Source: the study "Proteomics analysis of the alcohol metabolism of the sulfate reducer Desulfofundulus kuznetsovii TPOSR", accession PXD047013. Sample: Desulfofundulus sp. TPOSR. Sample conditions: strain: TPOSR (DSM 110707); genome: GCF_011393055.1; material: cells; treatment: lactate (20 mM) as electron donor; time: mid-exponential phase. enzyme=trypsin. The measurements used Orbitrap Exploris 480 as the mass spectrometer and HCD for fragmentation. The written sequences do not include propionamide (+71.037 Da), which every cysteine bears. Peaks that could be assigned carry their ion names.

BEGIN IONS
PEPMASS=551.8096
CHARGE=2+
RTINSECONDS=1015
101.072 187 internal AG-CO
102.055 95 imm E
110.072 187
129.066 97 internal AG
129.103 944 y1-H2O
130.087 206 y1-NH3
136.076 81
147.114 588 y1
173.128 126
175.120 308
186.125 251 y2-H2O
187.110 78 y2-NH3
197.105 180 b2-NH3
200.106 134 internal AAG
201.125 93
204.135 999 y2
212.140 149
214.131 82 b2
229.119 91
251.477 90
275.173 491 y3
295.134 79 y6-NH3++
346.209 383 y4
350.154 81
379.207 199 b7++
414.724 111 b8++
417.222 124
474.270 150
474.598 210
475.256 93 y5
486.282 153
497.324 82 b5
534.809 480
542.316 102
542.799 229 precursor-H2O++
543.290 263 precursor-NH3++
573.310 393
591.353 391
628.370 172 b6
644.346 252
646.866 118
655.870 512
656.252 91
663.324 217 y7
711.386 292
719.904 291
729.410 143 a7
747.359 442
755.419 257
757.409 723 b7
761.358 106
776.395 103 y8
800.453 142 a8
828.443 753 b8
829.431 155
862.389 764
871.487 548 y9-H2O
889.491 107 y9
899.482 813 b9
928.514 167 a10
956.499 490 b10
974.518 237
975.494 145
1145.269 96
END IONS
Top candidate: GRILGMEAAGK
P(correct): 0.99
Elemental formula: C46H83N15O14S
Mass error: +7.4 ppm
Explained intensity: 59%
Backbone bonds with an ion: 9 of 10
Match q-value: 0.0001
Measured neutral mass: 1101.605 Da
Residues the ladder does not order: G1-R2